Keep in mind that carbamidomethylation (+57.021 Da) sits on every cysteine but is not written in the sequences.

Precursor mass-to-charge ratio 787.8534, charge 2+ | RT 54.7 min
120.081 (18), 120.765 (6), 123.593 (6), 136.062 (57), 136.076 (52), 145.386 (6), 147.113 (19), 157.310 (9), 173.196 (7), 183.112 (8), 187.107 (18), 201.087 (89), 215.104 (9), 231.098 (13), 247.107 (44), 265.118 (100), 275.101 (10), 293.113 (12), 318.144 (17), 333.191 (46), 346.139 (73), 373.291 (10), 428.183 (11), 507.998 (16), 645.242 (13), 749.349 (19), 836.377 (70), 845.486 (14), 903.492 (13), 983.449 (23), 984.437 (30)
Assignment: EYAEVFSGTEEWK
ID confidence: secure, 99%
Modifications: none
Precursor mass error: -0.9 ppm
Explained intensity: 69%
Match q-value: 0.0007
Observed mass: 1573.692 Da
Residues whose order the peaks leave open: E1-Y2, A3-V5, G8-T9
Ions assigned: 147.113 (y1) | 333.191 (y2) | 749.349 (y6) | 836.377 (y7) | 983.449 (y8) | 293.113 (b2) | 984.437 (b9) | 275.101 (b2-H2O) | 346.139 (b3-H2O) | 265.118 (a2) | 201.087 (internal-AE) | 231.098 (internal-TE) | 120.081 (immonium F) | 136.076 (immonium Y)

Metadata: Digestion was done with trypsin.